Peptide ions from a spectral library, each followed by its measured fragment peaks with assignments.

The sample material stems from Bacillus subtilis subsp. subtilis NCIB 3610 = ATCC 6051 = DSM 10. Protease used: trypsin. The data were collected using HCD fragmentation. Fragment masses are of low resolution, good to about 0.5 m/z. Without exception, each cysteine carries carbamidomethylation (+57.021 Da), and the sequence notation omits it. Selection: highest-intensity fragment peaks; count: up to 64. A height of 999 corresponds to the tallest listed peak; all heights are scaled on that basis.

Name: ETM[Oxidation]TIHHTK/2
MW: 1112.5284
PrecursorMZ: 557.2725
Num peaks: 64
203.1 53
213.1 53 b2-H2O
230.2 38
231.1 61
239.1 46
248.2 192 y2
249.2 35
275.2 98
278.2 24
314.2 32
316.1 38
342.1 86
350.7 28
360.0 119 b3-H2O
367.2 116 y3-H2O
368.9 48
378.2 26 b3
379.2 31
385.2 243 y3
386.2 33 y3 isotope
388.1 31
397.1 33
401.4 36
410.4 90
425.0 29
433.6 109
439.3 31
442.3 124 y7++
443.2 151
452.2 62
461.1 173 b4-H2O
475.3 39
484.1 97
489.2 45
492.8 153 y8++
494.4 35
498.5 96
504.2 77 y4-H2O
507.3 202
507.9 74
516.4 706
522.2 293 y4
523.1 64 y4 isotope
525.4 231
530.4 84
539.4 365
548.4 999 p-H2O++
574.1 29 b5-H2O
635.2 111 y5
636.2 34 y5 isotope
647.2 36
711.1 45 b6-H2O
718.3 41 y6-H2O
729.2 40 b6
736.3 161 y6
737.3 78 y6 isotope
819.4 51
820.4 38
848.3 31 b7-H2O
866.3 37
883.3 62 y7
884.4 32 y7 isotope
903.6 25
967.4 38
Assignment confidence: almost certain

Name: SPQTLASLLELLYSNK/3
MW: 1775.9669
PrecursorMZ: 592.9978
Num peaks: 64
215.1 166
226.1 175
227.1 130
243.1 336 y2-H2O
244.1 211
249.1 69
261.2 301 y2
277.1 65
309.2 86
313.0 166
327.1 95
331.1 100 y3-NH3
348.2 560 y3
349.2 111
356.2 133
369.5 80
390.8 116 b8-H2O++
396.2 81 b4-H2O
414.2 68 b4
456.5 181 b9++
487.3 127
493.2 127 y4-H2O
494.3 89
509.2 120 b5-H2O
511.2 999 y4
512.2 436 y4 isotope
513.2 84
521.1 96 b10++
527.3 154 b5
528.3 71 b5 isotope
565.2 66
575.2 75
580.2 86 b6-H2O
598.2 194 b6
599.2 84 b6 isotope
624.3 722 y5
625.3 308 y5 isotope
667.2 345 b7-H2O
668.2 157 b7-H2O isotope
685.3 223 b7
686.4 102 b7 isotope
691.3 96
709.3 68
737.3 415 y6
738.3 273
739.4 84
762.2 65
763.2 100
780.4 388
781.3 208
798.3 272 b8
799.4 162 b8 isotope
848.3 100 y7-H2O
849.6 67
866.3 482 y7
867.4 336 y7 isotope
868.6 72
909.4 71
911.4 123 b9
912.4 81 b9 isotope
979.5 137 y8
980.6 96 y8 isotope
1040.5 190 b10
1041.8 250
Assignment confidence: almost certain

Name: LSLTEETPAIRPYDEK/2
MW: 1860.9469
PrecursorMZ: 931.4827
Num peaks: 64
201.2 156 b2
203.2 52
213.2 70
215.2 91
231.1 158
256.2 45
258.2 221 y2-H2O
259.1 66
271.1 53
276.2 212 y2
284.2 122
296.2 195 b3-H2O
299.2 53
301.2 64
302.1 118
314.3 46 b3
326.1 61
342.1 72
344.2 41
360.1 163
370.2 57
395.1 75
397.2 122 b4-H2O
413.2 145
415.2 110 b4
431.2 59
438.2 76
443.2 53
461.2 56
473.1 49
498.1 42
526.2 67 b5-H2O
542.1 74
544.6 97 y9++ or b5
560.2 45
643.2 53
651.1 162 y5
652.1 48 y5 isotope
655.1 43
756.2 48
774.6 61
775.3 56
807.4 202 y6
813.3 142
831.8 57
874.9 60 y15++
914.3 80
920.4 41 y7
922.7 91 p-H2O++
942.4 58 b9
960.5 139
991.4 54 y8
1043.4 44
1061.4 44
1070.4 57
1071.4 42
1072.3 44
1088.5 999 y9
1089.6 308 y9 isotope
1093.5 164
1145.5 57
1172.6 81 y10-NH3
1189.6 373 y10
1190.7 175 y10 isotope
Assignment confidence: almost certain

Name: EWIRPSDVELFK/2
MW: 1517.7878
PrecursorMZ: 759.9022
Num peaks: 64
215.2 75
218.2 43
229.1 66
231.1 41
233.2 91
243.1 50
253.1 48
261.1 39
270.1 37
276.2 114 y2-H2O
288.2 98 a2
294.2 761 y2
295.2 71
298.1 90 b2-H2O
299.3 42
300.1 78
316.1 110 b2
317.1 35
342.2 46
370.1 42
399.2 35
407.2 241 y3
411.1 61 b3-H2O
430.1 102
456.2 68
483.4 35
492.3 57
500.1 44
528.2 66
536.2 69 y4
543.2 38
545.6 35
548.1 69
556.9 155 b9++
567.3 72 b4-H2O
585.2 142 b4
586.3 50 b4 isotope
613.2 47
635.2 136 y5
636.1 35 y5 isotope
641.2 38
684.3 39
695.3 44 y11++
742.2 42
750.8 157 p-H2O++
751.6 144
797.2 50
866.6 173
884.4 510 b7
885.3 114 b7 isotope
934.4 129 y8
965.4 68 b8-H2O
983.4 195 b8
984.4 65 b8 isotope
1050.5 59
1084.5 185 a9
1085.5 61
1090.7 45
1094.5 78 b9-H2O
1095.4 44
1112.5 999 b9
1113.6 400 b9 isotope
1197.6 264 a10
1198.6 104
Assignment confidence: almost certain

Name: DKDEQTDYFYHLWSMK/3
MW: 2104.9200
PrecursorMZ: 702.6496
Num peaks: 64
201.1 138
204.2 169
226.2 348 b2-H2O
227.2 138
229.2 72
240.2 62
244.2 81 b2
250.0 60
278.0 51 y2
288.1 214
300.2 110
313.1 69
315.2 131
331.1 82 a3
333.1 143
341.2 54 b3-H2O
342.2 52
359.2 75 b3
365.2 44 y3
366.1 49
369.1 50
384.0 44
387.2 175
388.2 59
401.2 48 y6++
411.1 52
426.2 45
444.1 61
456.2 53
462.2 143
500.2 67
513.3 59
551.2 76 y4
569.2 63
575.3 87
582.4 106
589.4 53
590.2 55
637.7 53 y9++
639.1 53
664.4 77 y5
682.6 223
697.1 83
706.3 69
739.2 256
788.7 247
801.3 49
802.3 51
835.3 65
853.3 278
864.4 71
865.4 45
888.8 375
923.1 53
932.5 999
964.3 108 y7
965.4 77 y7 isotope
981.7 96
982.4 46
1035.3 200
1036.4 157
1163.4 134
1164.5 115
1178.7 116
Assignment confidence: almost certain